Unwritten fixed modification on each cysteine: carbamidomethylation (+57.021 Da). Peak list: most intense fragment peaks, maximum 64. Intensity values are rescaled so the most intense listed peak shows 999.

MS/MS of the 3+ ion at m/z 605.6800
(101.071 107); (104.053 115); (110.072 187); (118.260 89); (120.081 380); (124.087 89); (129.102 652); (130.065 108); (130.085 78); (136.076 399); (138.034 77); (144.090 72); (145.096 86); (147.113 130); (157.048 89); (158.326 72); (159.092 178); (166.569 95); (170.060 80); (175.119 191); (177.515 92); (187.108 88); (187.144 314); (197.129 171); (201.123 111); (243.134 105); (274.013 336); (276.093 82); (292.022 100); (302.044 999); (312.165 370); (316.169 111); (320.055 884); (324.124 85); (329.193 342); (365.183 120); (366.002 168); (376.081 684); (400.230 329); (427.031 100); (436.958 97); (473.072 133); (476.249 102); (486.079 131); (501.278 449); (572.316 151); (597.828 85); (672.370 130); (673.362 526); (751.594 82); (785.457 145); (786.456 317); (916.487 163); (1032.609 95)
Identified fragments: {"104.05": "imm M", "175.12": "y1", "312.17": "y3-NH3", "316.17": "int. AIM", "329.19": "y3", "400.23": "y4", "501.28": "y5", "572.32": "y6", "672.37": "b6", "673.36": "y7", "785.46": "b7"}
Candidates, best first:
1. KMLVEAIMLLTATAPGR: 0.99
Elemental formula: C80H143N21O22S2 | Mass error: +1.3 ppm | Explained intensity: 25% | Species: Homo sapiens | Observed mass: 1814.018 Da

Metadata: The sample derives from Homo sapiens. Recorded for this sample: strain: ZR-75-1; material: cultured breast cancer cells; health: breast carcinoma cell line; method: label-free LC-MS/MS, Q Exactive. Digested with trypsin. Fragmented by HCD.